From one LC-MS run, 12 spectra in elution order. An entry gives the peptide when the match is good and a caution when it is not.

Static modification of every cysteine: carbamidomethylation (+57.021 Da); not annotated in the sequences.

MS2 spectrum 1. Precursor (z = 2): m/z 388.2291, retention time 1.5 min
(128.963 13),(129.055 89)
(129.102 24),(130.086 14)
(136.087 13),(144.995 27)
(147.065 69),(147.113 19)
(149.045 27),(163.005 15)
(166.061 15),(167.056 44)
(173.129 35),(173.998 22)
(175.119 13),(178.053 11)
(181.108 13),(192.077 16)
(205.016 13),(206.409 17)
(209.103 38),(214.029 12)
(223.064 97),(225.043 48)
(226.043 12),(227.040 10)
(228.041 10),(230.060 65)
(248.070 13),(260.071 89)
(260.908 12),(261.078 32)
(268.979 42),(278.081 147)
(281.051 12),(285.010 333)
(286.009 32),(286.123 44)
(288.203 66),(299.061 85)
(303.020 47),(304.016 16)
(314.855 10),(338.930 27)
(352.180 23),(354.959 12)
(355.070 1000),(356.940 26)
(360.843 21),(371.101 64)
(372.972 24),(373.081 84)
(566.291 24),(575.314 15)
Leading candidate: KAAESLR picked at isotope +1 - 0.35 or anything else - 0.65
Matched peaks: 175.119 is y1+; 288.203 is y2+; 575.314 is y5+

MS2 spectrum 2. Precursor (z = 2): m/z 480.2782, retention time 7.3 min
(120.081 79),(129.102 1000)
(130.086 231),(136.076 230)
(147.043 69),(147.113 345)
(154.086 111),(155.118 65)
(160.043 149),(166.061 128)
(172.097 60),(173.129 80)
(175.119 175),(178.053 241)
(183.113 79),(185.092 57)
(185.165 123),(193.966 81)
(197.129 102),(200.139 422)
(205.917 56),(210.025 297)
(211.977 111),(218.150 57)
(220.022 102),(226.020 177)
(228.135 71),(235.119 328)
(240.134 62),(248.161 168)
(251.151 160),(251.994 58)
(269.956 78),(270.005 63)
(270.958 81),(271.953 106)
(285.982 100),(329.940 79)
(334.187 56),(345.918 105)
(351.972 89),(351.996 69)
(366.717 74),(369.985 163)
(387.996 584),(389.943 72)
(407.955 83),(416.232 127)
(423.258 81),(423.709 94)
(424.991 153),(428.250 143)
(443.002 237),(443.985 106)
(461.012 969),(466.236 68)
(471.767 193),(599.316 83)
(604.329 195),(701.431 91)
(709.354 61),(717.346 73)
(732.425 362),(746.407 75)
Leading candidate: NLKNEITK - 0.90
Monoisotopic mass: 958.5447 Da; Order taken from the database: N4-E5
Matched peaks: 129.102 is y1-H2O+; 130.086 is y1-NH3+; 147.113 is y1+; 200.139 is a2+; 228.135 is b2+; 248.161 is y2+; 366.717 is y6++; 423.258 is y7++; 471.767 is precursor-NH3++; 599.316 is b5+; 604.329 is y5+; 732.425 is y6+

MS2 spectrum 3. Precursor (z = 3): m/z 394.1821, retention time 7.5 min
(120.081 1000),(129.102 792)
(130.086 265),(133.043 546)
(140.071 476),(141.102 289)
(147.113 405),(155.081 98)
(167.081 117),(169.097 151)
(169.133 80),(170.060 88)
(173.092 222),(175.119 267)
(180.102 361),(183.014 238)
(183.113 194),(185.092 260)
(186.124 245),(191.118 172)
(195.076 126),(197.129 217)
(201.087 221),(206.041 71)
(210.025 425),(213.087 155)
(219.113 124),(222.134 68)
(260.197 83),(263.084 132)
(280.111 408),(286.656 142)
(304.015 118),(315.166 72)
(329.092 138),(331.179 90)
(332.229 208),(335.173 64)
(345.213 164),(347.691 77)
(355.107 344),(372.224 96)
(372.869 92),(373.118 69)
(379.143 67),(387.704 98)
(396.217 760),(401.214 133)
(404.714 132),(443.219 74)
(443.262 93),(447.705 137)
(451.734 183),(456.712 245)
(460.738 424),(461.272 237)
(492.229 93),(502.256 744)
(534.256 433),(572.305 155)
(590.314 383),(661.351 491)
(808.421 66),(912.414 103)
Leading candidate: ET[Dehydrated]CFAEEGKK - 0.50 or E[Dehydrated]TCFAEEGKK - 0.40
The site of the modification is ambiguous.
Organism: Homo sapiens
Matched peaks, assuming the first: 120.081 is immonium F; 129.102 is y1-H2O+; 130.086 is y1-NH3+; 133.043 is immonium C(cam); 147.113 is y1+; 185.092 is a2+; 195.076 is b2-H2O+; 213.087 is b2+; 222.134 is y4-H2O++; 286.656 is y5-H2O++; 315.166 is EGK internal; 331.179 is y6++; 332.229 is y3+; 355.107 is b3-H2O+; 373.118 is b3+; 379.143 is CFA internal; 404.714 is y7++; 443.262 is y4-H2O+; 461.272 is y4+; 572.305 is y5-H2O+; 590.314 is y5+; 661.351 is y6+; 808.421 is y7+

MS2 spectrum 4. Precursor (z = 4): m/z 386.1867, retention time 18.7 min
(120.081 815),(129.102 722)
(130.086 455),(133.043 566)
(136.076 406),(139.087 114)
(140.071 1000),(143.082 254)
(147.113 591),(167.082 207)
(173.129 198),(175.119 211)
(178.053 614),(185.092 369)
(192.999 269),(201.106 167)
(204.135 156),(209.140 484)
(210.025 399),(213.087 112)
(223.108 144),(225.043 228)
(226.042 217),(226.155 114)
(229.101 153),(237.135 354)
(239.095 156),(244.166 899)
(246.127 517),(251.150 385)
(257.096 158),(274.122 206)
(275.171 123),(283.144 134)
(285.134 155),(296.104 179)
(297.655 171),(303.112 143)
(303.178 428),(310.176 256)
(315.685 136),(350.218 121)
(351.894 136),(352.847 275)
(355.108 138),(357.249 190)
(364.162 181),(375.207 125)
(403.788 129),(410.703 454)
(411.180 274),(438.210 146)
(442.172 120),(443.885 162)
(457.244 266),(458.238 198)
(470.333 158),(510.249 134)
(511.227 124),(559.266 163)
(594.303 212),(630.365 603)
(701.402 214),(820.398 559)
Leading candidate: not identified

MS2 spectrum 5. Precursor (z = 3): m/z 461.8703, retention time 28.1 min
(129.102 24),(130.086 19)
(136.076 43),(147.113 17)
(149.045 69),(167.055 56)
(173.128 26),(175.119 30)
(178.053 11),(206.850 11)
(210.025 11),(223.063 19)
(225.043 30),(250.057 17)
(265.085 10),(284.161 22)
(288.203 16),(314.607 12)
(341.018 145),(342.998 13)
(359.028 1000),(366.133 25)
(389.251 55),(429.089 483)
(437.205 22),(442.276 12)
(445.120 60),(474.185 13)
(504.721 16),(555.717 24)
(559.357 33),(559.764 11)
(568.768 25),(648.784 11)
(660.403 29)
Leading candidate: SCAVAEYGVYVK plus a calcium ion in place of two protons (+37.947 Da), site not determined - 0.40 or anything else - 0.60
Matched peaks: 129.102 is y1-H2O+; 130.086 is y1-NH3+; 136.076 is immonium Y; 147.113 is y1+; 559.764 is y10-H2O++; 568.768 is y10++; 648.784 is y11++

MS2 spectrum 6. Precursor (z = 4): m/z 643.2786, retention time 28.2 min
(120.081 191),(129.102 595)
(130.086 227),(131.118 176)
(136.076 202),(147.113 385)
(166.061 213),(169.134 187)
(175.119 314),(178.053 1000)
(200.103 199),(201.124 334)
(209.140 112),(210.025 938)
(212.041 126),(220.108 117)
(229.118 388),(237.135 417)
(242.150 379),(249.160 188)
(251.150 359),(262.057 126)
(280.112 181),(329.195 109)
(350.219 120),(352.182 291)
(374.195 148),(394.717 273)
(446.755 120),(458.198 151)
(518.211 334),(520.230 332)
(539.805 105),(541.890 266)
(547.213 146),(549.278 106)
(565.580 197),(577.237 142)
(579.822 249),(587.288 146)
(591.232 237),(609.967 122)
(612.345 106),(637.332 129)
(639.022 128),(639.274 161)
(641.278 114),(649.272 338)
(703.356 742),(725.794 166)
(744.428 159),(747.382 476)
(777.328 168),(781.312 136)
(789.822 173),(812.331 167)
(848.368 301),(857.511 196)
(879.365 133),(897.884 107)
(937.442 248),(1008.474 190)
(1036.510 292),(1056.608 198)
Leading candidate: CFEKNEAIQAAHDAVAQEGQCR with a calcium ion in place of two protons (+37.947 Da) (unlocalised) - 0.40 or anything else - 0.60
Matched peaks: 120.081 is immonium F; 175.119 is y1+; 242.150 is AVA internal; 280.112 is a2+; 518.211 is b13+++; 520.230 is y4+; 541.890 is b14+++; 639.022 is precursor-NH3++++; 639.274 is precursor-NH3++++ M+1; 641.278 is b17+++; 649.272 is y5+; 725.794 is y13++; 777.328 is y6+; 781.312 is y14-NH3++; 789.822 is y14++; 812.331 is b14++; 848.368 is y7+; 879.365 is b7+

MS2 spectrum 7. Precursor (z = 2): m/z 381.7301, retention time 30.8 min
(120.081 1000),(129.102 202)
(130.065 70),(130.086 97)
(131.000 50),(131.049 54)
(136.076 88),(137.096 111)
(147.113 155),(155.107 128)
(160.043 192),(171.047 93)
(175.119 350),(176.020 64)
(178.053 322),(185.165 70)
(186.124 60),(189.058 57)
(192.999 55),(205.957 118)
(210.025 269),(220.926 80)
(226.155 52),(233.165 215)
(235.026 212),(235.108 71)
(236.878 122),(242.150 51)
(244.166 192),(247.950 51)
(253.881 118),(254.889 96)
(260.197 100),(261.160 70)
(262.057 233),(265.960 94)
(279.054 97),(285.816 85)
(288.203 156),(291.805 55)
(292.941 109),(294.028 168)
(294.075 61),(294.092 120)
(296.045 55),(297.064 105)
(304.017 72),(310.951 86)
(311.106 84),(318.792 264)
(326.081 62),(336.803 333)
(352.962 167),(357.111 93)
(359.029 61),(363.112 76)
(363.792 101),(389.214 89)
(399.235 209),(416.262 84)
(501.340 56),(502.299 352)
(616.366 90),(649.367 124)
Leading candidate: LFLQGGK - 0.65 or LFQGLGK - 0.05 or anything else - 0.30
The fragments do not clearly separate these candidates.
Matched peaks, assuming the first: 120.081 is immonium F; 129.102 is y1-H2O+; 130.086 is y1-NH3+; 147.113 is y1+; 186.124 is y2-H2O+; 233.165 is a2+; 261.160 is b2+; 389.214 is y4+; 502.299 is b4+; 649.367 is y6+

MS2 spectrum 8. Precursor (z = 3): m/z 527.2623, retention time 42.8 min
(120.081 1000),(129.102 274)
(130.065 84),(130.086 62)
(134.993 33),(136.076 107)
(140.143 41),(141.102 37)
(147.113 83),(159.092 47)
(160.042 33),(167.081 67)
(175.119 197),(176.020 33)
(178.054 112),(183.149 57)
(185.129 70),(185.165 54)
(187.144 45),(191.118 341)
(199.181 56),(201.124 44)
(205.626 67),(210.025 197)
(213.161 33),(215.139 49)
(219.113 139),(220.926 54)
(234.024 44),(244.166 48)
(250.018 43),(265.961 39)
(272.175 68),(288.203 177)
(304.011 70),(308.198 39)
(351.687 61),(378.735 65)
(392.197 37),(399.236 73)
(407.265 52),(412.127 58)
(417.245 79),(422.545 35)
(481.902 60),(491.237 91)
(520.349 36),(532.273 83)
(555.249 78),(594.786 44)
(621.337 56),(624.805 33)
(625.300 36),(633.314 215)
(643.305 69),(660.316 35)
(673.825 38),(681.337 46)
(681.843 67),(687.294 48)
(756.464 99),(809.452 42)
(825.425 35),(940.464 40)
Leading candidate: FAPPLVIKEDELR + an iron(III) ion in place of three protons (+52.911 Da) (site open) - 0.40 or anything else - 0.60
Matched peaks: 120.081 is immonium F; 175.119 is y1+; 191.118 is a2+; 219.113 is b2+; 288.203 is y2+; 308.198 is PPL internal; 399.236 is y3-H2O+; 407.265 is PPLV internal; 417.245 is y3+; 520.349 is PPLVI internal; 532.273 is y4+; 681.337 is y11++; 681.843 is y11++ M+1

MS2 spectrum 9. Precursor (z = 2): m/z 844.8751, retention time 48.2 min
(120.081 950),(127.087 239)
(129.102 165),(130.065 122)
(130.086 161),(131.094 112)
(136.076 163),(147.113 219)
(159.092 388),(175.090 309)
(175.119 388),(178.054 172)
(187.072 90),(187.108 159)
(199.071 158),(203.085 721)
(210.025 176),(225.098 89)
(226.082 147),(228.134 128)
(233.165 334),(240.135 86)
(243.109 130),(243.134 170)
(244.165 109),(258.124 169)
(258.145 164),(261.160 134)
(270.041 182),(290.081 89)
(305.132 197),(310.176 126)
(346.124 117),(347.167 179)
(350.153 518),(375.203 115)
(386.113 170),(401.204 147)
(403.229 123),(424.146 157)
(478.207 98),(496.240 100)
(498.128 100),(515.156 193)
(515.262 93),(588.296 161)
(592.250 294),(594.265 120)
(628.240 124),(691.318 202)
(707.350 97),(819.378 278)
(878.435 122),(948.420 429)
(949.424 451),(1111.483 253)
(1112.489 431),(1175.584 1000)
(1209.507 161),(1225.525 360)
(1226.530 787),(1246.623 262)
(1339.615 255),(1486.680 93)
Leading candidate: AMFIN[Deamidated]YEQVNMGDR - 0.90
Monoisotopic mass: 1687.7334 Da; Organism: Homo sapiens; Order taken from the database: A1-M2, I4-N5, G12-D13
Matched peaks: 120.081 is immonium F; 136.076 is immonium Y; 175.090 is a2+; 175.119 is y1+; 203.085 is b2+; 228.134 is QV internal; 233.165 is FI-CO internal; 261.160 is FI internal; 347.167 is y3+; 350.153 is b3+; 478.207 is y4+; 592.250 is y5+; 691.318 is y6+; 819.378 is y7+; 948.420 is y8+; 949.424 is y8+ M+1; 1111.483 is y9+

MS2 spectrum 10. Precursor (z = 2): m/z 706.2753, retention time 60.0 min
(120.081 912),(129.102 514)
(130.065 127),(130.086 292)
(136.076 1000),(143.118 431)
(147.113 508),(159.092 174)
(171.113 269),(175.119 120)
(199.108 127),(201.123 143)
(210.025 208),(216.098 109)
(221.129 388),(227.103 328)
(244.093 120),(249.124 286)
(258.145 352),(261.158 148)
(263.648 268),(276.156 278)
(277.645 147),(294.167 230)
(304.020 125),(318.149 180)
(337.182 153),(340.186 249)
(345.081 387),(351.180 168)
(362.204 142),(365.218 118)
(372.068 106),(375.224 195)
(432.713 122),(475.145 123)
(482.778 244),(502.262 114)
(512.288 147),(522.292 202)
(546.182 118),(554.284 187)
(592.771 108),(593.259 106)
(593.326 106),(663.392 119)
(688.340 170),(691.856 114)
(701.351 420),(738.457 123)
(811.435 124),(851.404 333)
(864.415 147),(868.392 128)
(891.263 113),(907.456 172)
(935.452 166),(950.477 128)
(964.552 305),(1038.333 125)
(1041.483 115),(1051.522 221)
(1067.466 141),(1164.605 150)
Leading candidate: AVM[Oxidation]DDFAAFVEK with an iron(III) ion in place of three protons (+52.911 Da); the site is not settled - 0.90
Organism: Homo sapiens
Matched peaks: 120.081 is immonium F; 129.102 is y1-H2O+; 130.086 is y1-NH3+; 143.118 is a2+; 147.113 is y1+; 171.113 is b2+; 258.145 is y2-H2O+; 276.156 is y2+; 318.149 is b3+; 375.224 is y3+; 522.292 is y4+; 593.326 is y5+; 811.435 is y7+

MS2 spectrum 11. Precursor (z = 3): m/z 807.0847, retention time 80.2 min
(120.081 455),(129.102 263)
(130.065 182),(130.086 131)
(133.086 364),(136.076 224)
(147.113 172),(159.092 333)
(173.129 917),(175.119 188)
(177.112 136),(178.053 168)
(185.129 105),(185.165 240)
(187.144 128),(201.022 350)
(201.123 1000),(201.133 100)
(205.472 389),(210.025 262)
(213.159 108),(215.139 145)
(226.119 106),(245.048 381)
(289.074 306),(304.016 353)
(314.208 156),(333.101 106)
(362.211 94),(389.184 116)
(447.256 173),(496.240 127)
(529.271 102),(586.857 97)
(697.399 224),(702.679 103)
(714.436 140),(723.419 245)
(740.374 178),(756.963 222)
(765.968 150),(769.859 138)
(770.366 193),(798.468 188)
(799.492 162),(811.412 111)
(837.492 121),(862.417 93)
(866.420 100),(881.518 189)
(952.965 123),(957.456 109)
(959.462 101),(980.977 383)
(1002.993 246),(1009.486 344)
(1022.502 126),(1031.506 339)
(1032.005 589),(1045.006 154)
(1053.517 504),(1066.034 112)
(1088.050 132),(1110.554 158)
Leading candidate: SLITGGASQAVTLWDLAPTPQVR plus a calcium ion in place of two protons (+37.947 Da), site not determined - 0.35 or anything else - 0.65
Matched peaks: 159.092 is immonium W; 173.129 is a2+; 175.119 is y1+; 201.123 is b2+; 314.208 is b3+; 697.399 is y6+; 702.679 is y20+++; 740.374 is y21+++; 881.518 is y8+; 1002.993 is y19++; 1045.006 is y20-NH3++; 1053.517 is y20++

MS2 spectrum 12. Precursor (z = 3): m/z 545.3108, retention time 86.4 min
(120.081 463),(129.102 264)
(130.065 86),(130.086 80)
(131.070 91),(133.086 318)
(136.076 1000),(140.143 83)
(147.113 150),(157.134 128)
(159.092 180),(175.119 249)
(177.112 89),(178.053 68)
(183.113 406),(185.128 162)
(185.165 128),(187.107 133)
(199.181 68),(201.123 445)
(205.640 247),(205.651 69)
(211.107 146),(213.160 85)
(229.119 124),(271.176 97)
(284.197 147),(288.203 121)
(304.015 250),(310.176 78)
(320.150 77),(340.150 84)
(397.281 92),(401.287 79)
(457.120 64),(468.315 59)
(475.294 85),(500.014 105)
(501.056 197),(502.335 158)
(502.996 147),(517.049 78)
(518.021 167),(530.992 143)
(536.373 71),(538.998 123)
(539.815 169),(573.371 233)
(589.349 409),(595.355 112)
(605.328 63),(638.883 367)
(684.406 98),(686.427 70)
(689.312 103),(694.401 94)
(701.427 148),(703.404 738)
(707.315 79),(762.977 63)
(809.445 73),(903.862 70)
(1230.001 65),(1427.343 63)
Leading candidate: EVEVVEIIQATIIR and a sodium ion in place of a proton (+21.982 Da), position not fixed by the fragments - 0.90
Organism: Homo sapiens
Matched peaks: 175.119 is y1+; 201.123 is a2+; 211.107 is b2-H2O+; 229.119 is b2+; 271.176 is y2-NH3+; 288.203 is y2+; 340.150 is b3-H2O+; 401.287 is y3+; 502.335 is y4+; 539.815 is y9++; 573.371 is y5+; 589.349 is y10++; 638.883 is y11++; 684.406 is y6-NH3+; 689.312 is b6-H2O+; 694.401 is y12-H2O++; 701.427 is y6+; 703.404 is y12++; 707.315 is b6+

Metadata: Material from Homo sapiens was analysed. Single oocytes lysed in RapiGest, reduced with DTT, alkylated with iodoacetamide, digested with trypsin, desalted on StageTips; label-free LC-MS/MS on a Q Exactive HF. Sample details: material: oocyte (single cell); time: metaphase II; treatment: in vivo maturation. Enzyme: trypsin. Acquisition details: instrument Q Exactive HF, fragmentation HCD.